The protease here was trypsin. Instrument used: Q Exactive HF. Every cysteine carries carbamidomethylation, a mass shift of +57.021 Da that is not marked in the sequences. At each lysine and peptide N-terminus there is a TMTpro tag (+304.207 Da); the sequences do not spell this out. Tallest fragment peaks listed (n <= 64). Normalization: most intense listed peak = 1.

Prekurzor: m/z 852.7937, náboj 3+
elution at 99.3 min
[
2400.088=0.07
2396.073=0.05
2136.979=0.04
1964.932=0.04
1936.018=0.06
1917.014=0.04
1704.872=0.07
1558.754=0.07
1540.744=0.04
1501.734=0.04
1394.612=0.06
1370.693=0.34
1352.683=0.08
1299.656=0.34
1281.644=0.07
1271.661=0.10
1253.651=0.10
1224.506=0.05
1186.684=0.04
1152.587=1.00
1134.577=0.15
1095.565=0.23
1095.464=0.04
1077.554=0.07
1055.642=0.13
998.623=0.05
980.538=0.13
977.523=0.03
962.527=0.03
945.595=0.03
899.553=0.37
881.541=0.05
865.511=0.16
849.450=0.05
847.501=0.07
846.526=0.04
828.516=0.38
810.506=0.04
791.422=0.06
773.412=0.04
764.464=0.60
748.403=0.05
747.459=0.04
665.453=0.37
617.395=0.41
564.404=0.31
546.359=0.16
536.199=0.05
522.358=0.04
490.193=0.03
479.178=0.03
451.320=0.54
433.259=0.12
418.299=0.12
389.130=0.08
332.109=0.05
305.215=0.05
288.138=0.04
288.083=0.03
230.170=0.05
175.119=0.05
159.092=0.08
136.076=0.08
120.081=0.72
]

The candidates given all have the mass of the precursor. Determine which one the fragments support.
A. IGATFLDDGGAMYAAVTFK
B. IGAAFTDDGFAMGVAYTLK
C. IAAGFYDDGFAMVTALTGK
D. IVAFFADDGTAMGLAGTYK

The answer is B. Matching b and y ions: 3 for A, 20 for B, 4 for C and 2 for D.

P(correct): 99%
What each peak is: 1152.587 = b9, 120.081 = immonium F, 764.464 = b5, 451.320 = y1, 617.395 = b4, 828.516 = y4, 665.453 = y3, 899.553 = y5, 1299.656 = b10, 1370.693 = b11, 564.404 = y2, 1095.565 = b8, 865.511 = b6, 546.359 = b3, 1134.577 = b9-H2O, 1055.642 = y7, 980.538 = b7, 418.299 = b1, 1271.661 = a10, 1352.683 = b11-H2O, 136.076 = immonium Y, 389.130 = int. TDDG, 1558.754 = b13, 1281.644 = b10-H2O, 1077.554 = b8-H2O, 847.501 = b6-H2O, 332.109 = int. TDD, 305.215 = intact tag, 998.623 = y6, 881.541 = y5-H2O, 1186.684 = y8, 1501.734 = b12, 810.506 = y4-H2O, 288.138 = int. MGV, 1540.744 = b13-H2O, 288.083 = int. DDG, 962.527 = b7-H2O, 479.178 = int. FTDD